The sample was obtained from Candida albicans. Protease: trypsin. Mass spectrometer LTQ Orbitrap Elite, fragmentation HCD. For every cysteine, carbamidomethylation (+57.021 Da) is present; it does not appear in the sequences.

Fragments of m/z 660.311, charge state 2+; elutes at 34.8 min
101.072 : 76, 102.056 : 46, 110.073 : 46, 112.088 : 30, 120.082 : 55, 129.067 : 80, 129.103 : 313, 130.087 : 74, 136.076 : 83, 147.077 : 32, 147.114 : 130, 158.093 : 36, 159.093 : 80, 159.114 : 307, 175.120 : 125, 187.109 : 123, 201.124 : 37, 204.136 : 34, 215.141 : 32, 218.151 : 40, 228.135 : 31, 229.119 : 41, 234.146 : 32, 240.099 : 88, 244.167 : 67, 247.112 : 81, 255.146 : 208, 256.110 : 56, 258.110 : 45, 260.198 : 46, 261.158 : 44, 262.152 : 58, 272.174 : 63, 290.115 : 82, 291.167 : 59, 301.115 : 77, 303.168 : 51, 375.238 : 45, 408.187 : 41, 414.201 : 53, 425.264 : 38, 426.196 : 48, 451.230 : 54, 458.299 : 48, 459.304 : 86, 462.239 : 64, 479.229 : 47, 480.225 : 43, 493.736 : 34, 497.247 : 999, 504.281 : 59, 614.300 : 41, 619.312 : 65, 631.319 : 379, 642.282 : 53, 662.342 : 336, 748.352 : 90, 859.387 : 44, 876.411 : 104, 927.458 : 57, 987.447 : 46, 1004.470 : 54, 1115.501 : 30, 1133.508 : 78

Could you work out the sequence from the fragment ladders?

The neutral mass of the precursor (m/z 660.311, 2+) is 1318.607 Da.

y series, reading in from the C-terminus, initial value water plus a proton (19.018):
y1 175.120: +156.102 = R
y2 262.152: +87.032 = S
y3 375.238: +113.086 = L/I
y4 504.281: +129.043 = E
y5 619.312: +115.031 = D
y6 748.352: +129.040 = E
y7 876.411: +128.059 = Q
y8 1004.470: +128.059 = Q
y9 1133.508: +129.038 = E
Intact peptide (MH+) less the final y ion: 186.11 = a gap consistent with S + V

Putting the steps together: [186.11]EQQEDELSR. This is not a full sequence. L = Leu or Ile.

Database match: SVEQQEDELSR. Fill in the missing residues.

- SV: calculated 186.100, observed 186.11
Whole peptide: calculated 1318.600 Da, measured 1318.607.

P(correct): 99%
Interpreted peaks: 175.120 y1, 262.152 y2, 375.238 y3, 504.281 y4, 619.312 y5, 748.352 y6, 876.411 y7, 1004.470 y8, 1133.508 y9, 187.109 b2, 158.093 y1-NH3, 859.387 y7-NH3, 987.447 y8-NH3, 493.736 y8-H2O^2+, 1115.501 y9-H2O, 159.114 a2, 101.072 imm Q, 102.056 imm E, 112.088 imm R-NH3